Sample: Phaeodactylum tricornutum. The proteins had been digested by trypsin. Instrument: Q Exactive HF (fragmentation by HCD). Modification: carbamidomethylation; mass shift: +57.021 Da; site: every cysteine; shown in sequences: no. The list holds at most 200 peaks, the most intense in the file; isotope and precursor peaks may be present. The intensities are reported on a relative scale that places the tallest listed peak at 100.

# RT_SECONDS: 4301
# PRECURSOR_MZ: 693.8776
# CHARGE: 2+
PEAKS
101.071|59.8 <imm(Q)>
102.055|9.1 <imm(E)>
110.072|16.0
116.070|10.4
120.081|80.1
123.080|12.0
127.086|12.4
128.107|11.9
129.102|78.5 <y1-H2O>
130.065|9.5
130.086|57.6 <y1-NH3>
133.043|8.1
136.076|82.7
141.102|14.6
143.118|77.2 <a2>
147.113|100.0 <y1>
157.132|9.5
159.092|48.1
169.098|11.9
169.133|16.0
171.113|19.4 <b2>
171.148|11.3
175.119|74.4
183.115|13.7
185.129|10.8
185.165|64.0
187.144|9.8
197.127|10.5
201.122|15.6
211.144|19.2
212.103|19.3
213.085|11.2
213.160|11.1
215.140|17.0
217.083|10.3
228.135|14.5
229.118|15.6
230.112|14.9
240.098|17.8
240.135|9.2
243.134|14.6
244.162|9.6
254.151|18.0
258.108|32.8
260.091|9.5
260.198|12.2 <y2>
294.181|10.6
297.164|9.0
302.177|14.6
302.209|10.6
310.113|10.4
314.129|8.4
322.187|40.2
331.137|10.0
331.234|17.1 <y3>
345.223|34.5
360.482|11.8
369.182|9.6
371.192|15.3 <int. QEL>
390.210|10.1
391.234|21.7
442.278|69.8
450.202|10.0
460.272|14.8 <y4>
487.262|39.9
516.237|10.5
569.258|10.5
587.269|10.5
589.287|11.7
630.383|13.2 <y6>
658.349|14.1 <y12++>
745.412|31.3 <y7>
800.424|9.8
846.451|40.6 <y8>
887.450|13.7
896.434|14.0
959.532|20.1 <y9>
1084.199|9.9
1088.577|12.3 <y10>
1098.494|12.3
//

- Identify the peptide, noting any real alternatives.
  AVQELTDAVEALK
Assignment confidence: secure
Lower-ranked matches: none close

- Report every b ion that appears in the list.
  b2.

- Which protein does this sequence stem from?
  Lipoprotein, type 6 (PHATRDRAFT_54971, B7G935), residues 59 to 71.

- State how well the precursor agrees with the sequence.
  With a calculated m/z of 693.8774, the error comes to +0.3 ppm.